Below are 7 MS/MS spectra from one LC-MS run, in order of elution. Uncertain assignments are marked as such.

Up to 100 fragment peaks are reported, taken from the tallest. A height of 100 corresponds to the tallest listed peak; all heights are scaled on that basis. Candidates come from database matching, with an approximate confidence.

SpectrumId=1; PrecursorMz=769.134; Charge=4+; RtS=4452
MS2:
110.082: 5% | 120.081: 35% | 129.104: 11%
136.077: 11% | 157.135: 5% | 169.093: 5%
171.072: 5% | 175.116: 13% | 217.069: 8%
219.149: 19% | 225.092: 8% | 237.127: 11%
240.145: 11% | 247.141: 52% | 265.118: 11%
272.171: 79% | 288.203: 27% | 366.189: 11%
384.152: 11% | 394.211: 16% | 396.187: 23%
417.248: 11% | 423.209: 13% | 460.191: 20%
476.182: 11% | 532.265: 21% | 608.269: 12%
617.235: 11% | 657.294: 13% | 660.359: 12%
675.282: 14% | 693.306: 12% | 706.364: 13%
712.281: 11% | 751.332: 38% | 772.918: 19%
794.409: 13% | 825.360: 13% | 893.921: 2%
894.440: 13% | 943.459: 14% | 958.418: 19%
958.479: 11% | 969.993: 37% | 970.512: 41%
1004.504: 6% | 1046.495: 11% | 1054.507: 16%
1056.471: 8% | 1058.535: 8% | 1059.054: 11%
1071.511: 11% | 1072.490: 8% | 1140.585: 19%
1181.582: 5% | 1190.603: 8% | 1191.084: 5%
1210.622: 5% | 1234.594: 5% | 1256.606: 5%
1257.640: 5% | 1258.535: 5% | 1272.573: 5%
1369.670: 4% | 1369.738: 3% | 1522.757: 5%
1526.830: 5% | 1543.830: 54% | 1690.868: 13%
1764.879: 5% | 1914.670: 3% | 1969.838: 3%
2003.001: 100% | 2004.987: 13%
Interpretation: VFFANDTYLPSQM[Oxidation]PAALKPYRDDELR [about even, 40%]; other [about even, 60%]
What each peak is:
175.12 y1
288.20 y2
417.25 y3
532.27 y4
1543.83 y13
1690.87 y14
2003.00 y17
1058.54 y18^2
1190.60 y20^2
247.14 b2
394.21 b3
958.42 b8
1071.51 b9
1046.50 y8-NH3
1181.58 y20-H2O^2
1054.51 b9-NH3
219.15 a2
120.08 immonium F
136.08 immonium Y

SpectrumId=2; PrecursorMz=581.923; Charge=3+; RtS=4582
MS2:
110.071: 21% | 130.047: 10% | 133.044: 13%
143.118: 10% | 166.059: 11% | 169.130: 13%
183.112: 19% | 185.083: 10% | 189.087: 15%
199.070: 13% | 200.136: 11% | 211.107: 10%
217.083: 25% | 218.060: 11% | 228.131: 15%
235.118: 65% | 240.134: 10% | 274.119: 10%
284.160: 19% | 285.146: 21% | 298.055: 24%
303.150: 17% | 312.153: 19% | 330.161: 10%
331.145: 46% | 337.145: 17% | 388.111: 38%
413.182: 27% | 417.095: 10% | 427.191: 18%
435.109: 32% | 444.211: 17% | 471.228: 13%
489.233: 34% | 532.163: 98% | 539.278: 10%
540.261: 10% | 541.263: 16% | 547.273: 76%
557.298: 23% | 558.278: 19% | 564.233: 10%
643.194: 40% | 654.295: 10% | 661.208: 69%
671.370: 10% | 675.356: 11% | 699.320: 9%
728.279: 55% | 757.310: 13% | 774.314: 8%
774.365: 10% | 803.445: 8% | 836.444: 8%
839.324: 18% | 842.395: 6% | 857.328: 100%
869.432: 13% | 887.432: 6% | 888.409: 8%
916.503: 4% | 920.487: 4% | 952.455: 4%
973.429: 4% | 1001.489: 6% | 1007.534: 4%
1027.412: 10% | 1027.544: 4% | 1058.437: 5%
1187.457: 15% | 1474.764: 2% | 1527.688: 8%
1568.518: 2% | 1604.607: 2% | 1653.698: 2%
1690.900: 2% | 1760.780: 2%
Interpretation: DTLNLC[Carbamidomethyl]GIPVPHC[Glutathione] [highly likely, 85%]; other [less likely, 15%]
What each peak is:
661.21 y3
857.33 y5
1187.46 y8
1527.69 y11
217.08 b2
330.16 b3
444.21 b4
557.30 b5
887.43 b8
643.19 y3-H2O
199.07 b2-H2O
312.15 b3-H2O
539.28 b5-H2O
540.26 b5-NH3
699.32 b6-H2O
757.31 b7-NH3
869.43 b8-H2O
189.09 a2
331.15 internal-LC[Carbamidomethyl]G
110.07 immonium H
133.04 immonium C(cam)

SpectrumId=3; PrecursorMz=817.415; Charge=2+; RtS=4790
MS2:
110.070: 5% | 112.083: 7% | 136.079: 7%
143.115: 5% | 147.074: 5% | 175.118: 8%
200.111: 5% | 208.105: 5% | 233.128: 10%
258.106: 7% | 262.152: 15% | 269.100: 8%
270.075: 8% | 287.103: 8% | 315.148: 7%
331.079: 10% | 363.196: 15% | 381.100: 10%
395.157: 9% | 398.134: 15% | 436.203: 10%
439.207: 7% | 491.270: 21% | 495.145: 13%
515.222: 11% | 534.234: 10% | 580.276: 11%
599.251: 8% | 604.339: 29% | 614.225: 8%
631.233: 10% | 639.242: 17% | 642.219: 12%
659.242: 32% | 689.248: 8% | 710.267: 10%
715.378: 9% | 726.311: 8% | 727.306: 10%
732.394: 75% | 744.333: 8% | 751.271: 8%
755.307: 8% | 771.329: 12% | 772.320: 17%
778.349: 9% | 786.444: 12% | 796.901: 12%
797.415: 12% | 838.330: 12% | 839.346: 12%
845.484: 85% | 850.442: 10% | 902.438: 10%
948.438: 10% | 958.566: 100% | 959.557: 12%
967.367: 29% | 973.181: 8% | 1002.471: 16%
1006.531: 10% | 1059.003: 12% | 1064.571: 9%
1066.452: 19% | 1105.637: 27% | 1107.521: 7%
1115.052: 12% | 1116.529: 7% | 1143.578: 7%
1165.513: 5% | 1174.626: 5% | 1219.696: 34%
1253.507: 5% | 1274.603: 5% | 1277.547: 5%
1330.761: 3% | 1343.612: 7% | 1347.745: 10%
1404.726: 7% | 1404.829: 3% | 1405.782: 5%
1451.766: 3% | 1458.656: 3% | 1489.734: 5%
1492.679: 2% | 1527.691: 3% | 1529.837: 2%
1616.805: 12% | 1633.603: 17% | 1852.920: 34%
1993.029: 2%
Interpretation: NN[Deamidated]GQNFLIQLQTSR [highly likely, 95%]
What each peak is:
175.12 y1
262.15 y2
363.20 y3
604.34 y5
732.39 y6
845.48 y7
958.57 y8
1105.64 y9
1219.70 y10
1347.75 y11
287.10 b3
902.44 b8
1143.58 b10
715.38 y6-NH3
270.08 b3-NH3
398.13 b4-NH3
659.24 b6-NH3
771.33 b7-H2O
772.32 b7-NH3

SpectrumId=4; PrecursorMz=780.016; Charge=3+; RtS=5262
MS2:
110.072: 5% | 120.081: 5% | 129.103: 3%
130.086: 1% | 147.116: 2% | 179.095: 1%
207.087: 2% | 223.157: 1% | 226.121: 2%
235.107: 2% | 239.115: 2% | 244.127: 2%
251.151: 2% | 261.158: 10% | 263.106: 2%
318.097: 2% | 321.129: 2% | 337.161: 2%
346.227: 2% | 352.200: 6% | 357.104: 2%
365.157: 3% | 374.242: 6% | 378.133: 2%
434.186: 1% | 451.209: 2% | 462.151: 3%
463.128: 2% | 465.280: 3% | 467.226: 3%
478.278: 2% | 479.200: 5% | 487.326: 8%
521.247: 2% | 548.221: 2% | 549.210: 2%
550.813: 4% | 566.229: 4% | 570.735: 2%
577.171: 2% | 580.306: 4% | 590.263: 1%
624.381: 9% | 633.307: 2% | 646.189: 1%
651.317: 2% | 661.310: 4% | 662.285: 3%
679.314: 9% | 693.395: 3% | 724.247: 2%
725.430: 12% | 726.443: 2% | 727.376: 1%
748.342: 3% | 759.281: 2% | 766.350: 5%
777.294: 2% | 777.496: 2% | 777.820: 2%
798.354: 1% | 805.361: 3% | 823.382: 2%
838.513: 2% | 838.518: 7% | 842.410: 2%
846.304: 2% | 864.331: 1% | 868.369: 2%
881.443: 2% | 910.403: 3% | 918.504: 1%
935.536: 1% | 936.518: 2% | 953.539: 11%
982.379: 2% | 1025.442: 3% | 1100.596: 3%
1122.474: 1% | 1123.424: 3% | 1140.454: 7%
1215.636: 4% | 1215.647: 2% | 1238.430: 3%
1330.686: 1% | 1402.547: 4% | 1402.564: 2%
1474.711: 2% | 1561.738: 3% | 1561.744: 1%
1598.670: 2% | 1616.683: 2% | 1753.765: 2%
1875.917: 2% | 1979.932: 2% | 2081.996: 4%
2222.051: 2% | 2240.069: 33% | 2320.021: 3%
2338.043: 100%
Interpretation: SAS[Phospho]HNSLSGSDDFDLTHLLNK [about even, 55%]; S[Phospho]ASHNSLSGSDDFDLTHLLNK [about even, 45%]
The site of the modification is ambiguous.
What each peak is (top candidate):
261.16 y2
374.24 y3
487.33 y4
624.38 y5
725.43 y6
838.51 y7
953.54 y8
1100.60 y9
550.81 y9^2
1215.64 y10
1330.69 y11
1474.71 y13
1561.74 y14
881.44 y16^2
1875.92 y17
463.13 b4
577.17 b5
777.29 b7
864.33 b8
1123.42 b11
1238.43 b12
129.10 y1-H2O
130.09 y1-NH3
244.13 y2-NH3
935.54 y8-H2O
936.52 y8-NH3
2082.00 y19-H3PO4
365.16 b4-H3PO4
479.20 b5-H3PO4
566.23 b6-H3PO4
646.19 b6-H2O
679.31 b7-H3PO4
759.28 b7-H2O
766.35 b8-H3PO4
846.30 b8-H2O
823.38 b9-H3PO4
910.40 b10-H3PO4
1025.44 b11-H3PO4
1140.45 b12-H3PO4
570.74 b12-H3PO4^2
1402.55 b14-H3PO4
1616.68 b16-H3PO4
1753.77 b17-H3PO4
1979.93 b19-H3PO4
2338.04 parent
352.20 internal-LTH
465.28 internal-LTHL
467.23 internal-DLTH
478.28 internal-HLLN
110.07 immonium H
120.08 immonium F

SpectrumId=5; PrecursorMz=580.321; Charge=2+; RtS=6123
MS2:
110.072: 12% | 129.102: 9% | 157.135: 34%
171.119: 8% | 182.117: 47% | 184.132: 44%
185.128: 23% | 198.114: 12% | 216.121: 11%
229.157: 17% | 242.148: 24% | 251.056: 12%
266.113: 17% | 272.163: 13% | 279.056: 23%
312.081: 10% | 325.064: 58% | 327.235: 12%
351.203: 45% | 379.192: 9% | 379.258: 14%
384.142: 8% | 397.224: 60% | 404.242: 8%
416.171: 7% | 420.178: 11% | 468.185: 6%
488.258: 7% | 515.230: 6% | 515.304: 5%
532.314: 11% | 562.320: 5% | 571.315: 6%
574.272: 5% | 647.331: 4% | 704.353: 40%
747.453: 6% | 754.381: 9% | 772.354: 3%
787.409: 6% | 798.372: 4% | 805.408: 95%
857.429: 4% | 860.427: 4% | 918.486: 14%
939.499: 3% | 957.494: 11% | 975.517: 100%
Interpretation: ALGLTGDQTVGK [almost certain, 99%]
What each peak is:
532.31 y5
647.33 y6
704.35 y7
805.41 y8
918.49 y9
975.52 y10
488.26 y10^2
185.13 b2
242.15 b3
857.43 b9
129.10 y1-H2O
787.41 y8-H2O
957.49 y10-H2O
157.14 a2
571.32 parent-H2O^2

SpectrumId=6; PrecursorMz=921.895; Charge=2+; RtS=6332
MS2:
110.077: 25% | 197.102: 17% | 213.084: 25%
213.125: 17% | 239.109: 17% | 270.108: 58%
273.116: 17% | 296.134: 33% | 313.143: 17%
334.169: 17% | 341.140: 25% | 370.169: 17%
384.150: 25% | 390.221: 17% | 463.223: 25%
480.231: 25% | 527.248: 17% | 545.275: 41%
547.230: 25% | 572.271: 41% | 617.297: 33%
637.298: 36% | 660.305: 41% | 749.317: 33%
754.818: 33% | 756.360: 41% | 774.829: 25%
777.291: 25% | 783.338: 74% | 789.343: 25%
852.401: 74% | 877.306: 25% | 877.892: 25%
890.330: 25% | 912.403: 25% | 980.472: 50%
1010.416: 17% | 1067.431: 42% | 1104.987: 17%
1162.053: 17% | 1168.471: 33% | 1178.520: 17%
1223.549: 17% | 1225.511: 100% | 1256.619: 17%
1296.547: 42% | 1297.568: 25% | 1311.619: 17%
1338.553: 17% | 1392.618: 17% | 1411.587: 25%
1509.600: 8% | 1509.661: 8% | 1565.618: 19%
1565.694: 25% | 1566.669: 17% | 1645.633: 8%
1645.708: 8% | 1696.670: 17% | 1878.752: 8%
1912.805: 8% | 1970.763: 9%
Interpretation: IYGPDAGTDYEDNQQR at M+1 [highly likely, 90%]
What each peak is:
545.28 y4
660.31 y5
789.34 y6
1067.43 y8
1168.47 y9
1225.51 y10
1296.55 y11
754.82 y13^2
1565.62 y14
783.34 y14^2
617.30 b6
1411.59 b13
912.40 parent-H2O^2
270.11 internal-GPD

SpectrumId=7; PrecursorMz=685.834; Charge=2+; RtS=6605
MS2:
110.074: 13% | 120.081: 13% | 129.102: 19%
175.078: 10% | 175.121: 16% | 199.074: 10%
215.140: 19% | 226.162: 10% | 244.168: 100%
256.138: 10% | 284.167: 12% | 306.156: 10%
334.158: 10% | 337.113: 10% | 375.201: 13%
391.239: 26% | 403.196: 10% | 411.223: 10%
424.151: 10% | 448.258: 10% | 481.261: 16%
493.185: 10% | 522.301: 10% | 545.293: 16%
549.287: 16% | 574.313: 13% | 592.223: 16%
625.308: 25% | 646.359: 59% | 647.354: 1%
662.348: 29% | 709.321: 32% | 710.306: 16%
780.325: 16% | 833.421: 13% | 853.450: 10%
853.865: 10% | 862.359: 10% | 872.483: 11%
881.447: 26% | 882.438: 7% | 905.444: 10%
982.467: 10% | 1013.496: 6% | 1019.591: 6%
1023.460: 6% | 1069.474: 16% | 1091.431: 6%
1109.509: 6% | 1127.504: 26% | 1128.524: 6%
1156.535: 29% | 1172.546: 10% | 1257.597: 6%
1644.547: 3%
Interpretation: LTSSGKC[Trioxidation]PTGFPK [highly likely, 85%]; other [less likely, 15%]
What each peak is:
244.17 y2
391.24 y3
448.26 y4
646.36 y6
982.47 y9
1156.54 y11
1257.60 y12
215.14 b2
574.31 b6
1127.50 b11
129.10 y1-H2O
780.33 y7-NH3
284.17 b3-H2O
1109.51 b11-H2O
424.15 internal-SGKC[Trioxidation]
120.08 immonium F

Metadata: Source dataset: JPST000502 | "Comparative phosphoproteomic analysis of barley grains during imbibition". The sample: organism: Hordeum vulgare; strain: Golden Promise; material: embryo; extract: phosphopeptide enrichment (HAMMOC, titania). The proteins had been digested by trypsin. Analysis was carried out on TripleTOF 5600.